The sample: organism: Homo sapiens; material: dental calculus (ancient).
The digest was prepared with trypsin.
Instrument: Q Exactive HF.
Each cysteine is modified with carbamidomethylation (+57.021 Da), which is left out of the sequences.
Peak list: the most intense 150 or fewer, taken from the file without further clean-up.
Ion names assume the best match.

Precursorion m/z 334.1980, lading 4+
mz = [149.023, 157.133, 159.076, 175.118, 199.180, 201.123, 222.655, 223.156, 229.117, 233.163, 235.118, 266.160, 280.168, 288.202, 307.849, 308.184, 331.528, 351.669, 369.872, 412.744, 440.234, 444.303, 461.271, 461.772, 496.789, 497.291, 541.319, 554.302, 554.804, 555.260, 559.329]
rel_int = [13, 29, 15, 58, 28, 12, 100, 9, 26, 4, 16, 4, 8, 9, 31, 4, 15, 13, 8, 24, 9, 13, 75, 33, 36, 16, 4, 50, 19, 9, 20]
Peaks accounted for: 175.118 y1, 444.303 y3, 222.655 y3++, 559.329 y4, 280.168 y4++, 412.744 y6++, 461.271 y7++, 307.849 y7+++, 496.789 y8++, 331.528 y8+++, 554.302 y9++, 369.872 y9+++, 541.319 y4-H2O, 199.180 a2, 201.123 internal LD-CO, 229.117 internal LD, 235.118 internal PH, 266.160 internal HK, 223.156 y3++ iso1, 308.184 y7+++ iso1, 461.772 y7++ iso1, 497.291 y8++ iso1, 554.804 y9++ iso1
Peptide call: ILDAPHKDLRR (99%)
Mods: none
Calculated monoisotopic mass: 1332.7626 Da
Share of listed intensity explained: 86%
Bond coverage: 7 of 10
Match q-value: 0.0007
Observed mass: 1332.763 Da
Residues whose order the peaks leave open: H6-K7, L9-R10